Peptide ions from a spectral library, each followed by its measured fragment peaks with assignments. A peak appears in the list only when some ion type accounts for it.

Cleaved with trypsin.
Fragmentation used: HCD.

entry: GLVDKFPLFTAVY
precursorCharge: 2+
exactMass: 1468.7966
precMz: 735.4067
ms2:
- {mz: 120.081, intensity: 100, label: "immonium F"}
- {mz: 136.076, intensity: 38, label: "immonium Y"}
- {mz: 143.118, intensity: 51, label: "a2"}
- {mz: 171.113, intensity: 29, label: "b2"}
- {mz: 182.081, intensity: 20, label: "y1"}
- {mz: 270.181, intensity: 10, label: "b3"}
- {mz: 281.151, intensity: 15, label: "y2"}
- {mz: 343.197, intensity: 10, label: "int. VDK"}
- {mz: 385.215, intensity: 10, label: "b4"}
- {mz: 592.312, intensity: 24, label: "y10-NH3++"}
- {mz: 660.374, intensity: 13, label: "b6"}
- {mz: 792.427, intensity: 17, label: "y7-H2O"}
- {mz: 870.515, intensity: 15, label: "b8"}
- {mz: 1189.643, intensity: 8, label: "b11"}
Confidence in the match: secure, 99%

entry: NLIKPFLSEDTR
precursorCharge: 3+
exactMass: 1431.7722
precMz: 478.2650
ms2:
- {mz: 102.055, intensity: 6, label: "immonium E"}
- {mz: 120.080, intensity: 44, label: "immonium F"}
- {mz: 158.092, intensity: 8, label: "y1-NH3"}
- {mz: 175.118, intensity: 25, label: "y1"}
- {mz: 200.139, intensity: 67, label: "a2"}
- {mz: 228.133, intensity: 13, label: "b2"}
- {mz: 276.166, intensity: 100, label: "y2"}
- {mz: 391.192, intensity: 11, label: "y3"}
- {mz: 452.286, intensity: 5, label: "b4-NH3"}
- {mz: 520.235, intensity: 6, label: "y4"}
- {mz: 607.266, intensity: 29, label: "y5"}
- {mz: 720.349, intensity: 11, label: "y6"}
- {mz: 867.413, intensity: 7, label: "y7"}
- {mz: 964.470, intensity: 24, label: "y8"}
Confidence in the match: secure, 99%

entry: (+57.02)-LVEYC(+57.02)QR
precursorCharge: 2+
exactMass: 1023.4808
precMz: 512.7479
ms2:
- {mz: 72.081, intensity: 27, label: "immonium V"}
- {mz: 84.045, intensity: 7, label: "immonium E-H2O"}
- {mz: 86.097, intensity: 38, label: "immonium L/I"}
- {mz: 101.071, intensity: 14, label: "immonium Q"}
- {mz: 102.055, intensity: 5, label: "immonium E"}
- {mz: 133.043, intensity: 6, label: "immonium C(cam)"}
- {mz: 136.076, intensity: 18, label: "immonium Y"}
- {mz: 143.118, intensity: 100, label: "a1"}
- {mz: 158.093, intensity: 2, label: "y1-NH3"}
- {mz: 175.119, intensity: 9, label: "y1"}
- {mz: 242.186, intensity: 33, label: "a2"}
- {mz: 270.181, intensity: 4, label: "b2"}
- {mz: 286.150, intensity: 3, label: "y2-NH3"}
- {mz: 303.175, intensity: 2, label: "y2"}
- {mz: 446.180, intensity: 3, label: "y3-NH3"}
- {mz: 463.206, intensity: 3, label: "y3"}
- {mz: 626.271, intensity: 11, label: "y4"}
- {mz: 737.303, intensity: 3, label: "y5-H2O"}
- {mz: 738.291, intensity: 2, label: "y5-NH3"}
- {mz: 755.313, intensity: 36, label: "y5"}
- {mz: 854.381, intensity: 15, label: "y6"}
Confidence in the match: probable, 85%

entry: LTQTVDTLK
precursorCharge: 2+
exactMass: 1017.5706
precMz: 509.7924
ms2:
- {mz: 72.081, intensity: 30, label: "immonium V"}
- {mz: 74.061, intensity: 13, label: "immonium T"}
- {mz: 84.045, intensity: 19, label: "immonium Q-NH3"}
- {mz: 84.081, intensity: 16, label: "immonium K-NH3"}
- {mz: 86.097, intensity: 100, label: "immonium L/I"}
- {mz: 101.071, intensity: 36, label: "immonium Q"}
- {mz: 129.102, intensity: 29, label: "y1-H2O"}
- {mz: 130.086, intensity: 8, label: "y1-NH3"}
- {mz: 147.113, intensity: 16, label: "y1"}
- {mz: 187.144, intensity: 20, label: "a2"}
- {mz: 197.129, intensity: 6, label: "b2-H2O"}
- {mz: 215.139, intensity: 9, label: "b2"}
- {mz: 260.197, intensity: 4, label: "y2"}
- {mz: 361.243, intensity: 5, label: "y3"}
- {mz: 393.719, intensity: 5, label: "y7-H2O++"}
- {mz: 476.272, intensity: 6, label: "y4"}
- {mz: 575.339, intensity: 4, label: "y5"}
- {mz: 676.388, intensity: 12, label: "y6"}
- {mz: 787.419, intensity: 5, label: "y7-NH3"}
- {mz: 804.445, intensity: 7, label: "y7"}
- {mz: 905.494, intensity: 5, label: "y8"}
Confidence in the match: secure, 99%